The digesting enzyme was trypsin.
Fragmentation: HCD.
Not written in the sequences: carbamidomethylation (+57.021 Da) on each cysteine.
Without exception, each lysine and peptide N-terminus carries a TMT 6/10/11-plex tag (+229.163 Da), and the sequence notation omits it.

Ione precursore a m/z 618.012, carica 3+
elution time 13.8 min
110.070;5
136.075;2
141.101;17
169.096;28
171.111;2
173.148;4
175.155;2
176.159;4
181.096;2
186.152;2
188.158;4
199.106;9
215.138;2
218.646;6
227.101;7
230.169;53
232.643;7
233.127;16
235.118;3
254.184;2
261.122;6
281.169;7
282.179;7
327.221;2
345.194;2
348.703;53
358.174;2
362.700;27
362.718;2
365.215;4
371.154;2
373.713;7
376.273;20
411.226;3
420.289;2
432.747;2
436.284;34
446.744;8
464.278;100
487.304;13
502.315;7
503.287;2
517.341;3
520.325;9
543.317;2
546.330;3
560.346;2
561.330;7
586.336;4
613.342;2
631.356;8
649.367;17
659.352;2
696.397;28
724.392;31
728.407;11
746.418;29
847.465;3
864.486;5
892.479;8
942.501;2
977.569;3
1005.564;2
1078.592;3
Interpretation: unidentified
Measured neutral mass: 1851.014 Da